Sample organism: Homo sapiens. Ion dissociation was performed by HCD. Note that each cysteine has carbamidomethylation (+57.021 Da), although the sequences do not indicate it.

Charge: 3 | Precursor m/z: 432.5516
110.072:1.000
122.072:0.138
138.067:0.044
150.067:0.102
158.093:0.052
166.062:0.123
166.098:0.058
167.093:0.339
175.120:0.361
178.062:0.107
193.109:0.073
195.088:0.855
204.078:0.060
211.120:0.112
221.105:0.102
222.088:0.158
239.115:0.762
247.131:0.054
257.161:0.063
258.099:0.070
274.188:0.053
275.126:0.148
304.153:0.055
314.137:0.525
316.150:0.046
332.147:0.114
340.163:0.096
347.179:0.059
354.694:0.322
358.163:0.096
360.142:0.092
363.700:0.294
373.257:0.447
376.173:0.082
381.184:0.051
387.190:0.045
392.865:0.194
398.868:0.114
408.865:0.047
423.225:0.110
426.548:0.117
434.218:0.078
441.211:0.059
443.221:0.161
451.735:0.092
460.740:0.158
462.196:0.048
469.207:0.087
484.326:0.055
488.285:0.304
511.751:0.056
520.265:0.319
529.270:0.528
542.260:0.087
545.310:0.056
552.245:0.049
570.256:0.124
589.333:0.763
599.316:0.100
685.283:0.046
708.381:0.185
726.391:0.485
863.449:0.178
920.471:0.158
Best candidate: THHGHHTDVVR 99%
Formula: C54H82N22O16
Calculated mass: 1294.6279 Da
Share of listed intensity explained: 77%
Cleavages seen: 10 of 10
Protein match: Armadillo repeat-containing protein 6 (ARMC6, Q6NXE6)
Location: 230-240
Precursor neutral mass: 1294.633 Da
Peaks accounted for: H immonium = 110.072; HG internal = 195.088; y_5 = 589.333; b_2 = 239.115; y_9++ = 529.270; y_6 = 726.391; y_3 = 373.257; y_1 = 175.120; HG-CO internal = 167.093; y_6-H2O++ = 354.694; y_9-H2O++ = 520.265; y_4 = 488.285; y_6++ = 363.700; y_6-H2O = 708.381; y_7 = 863.449; y_8 = 920.471; y_8++ = 460.740; HH internal = 275.126; b_5 = 570.256; p-H2O+++ = 426.548; HHG internal = 332.147; y_10+++ = 398.868; a_2 = 211.120; y_7-H2O++ = 423.225; b_2-H2O = 221.105; b_3-H2O = 358.163; y_8-H2O++ = 451.735; HHGH internal = 469.207; a_5 = 542.260; b_3 = 376.173; y_2-NH3 = 257.161; HH-CO internal = 247.131; y_2 = 274.188; y_1-NH3 = 158.093; b_5-H2O = 552.245; b_8++ = 462.196; TDV internal = 316.150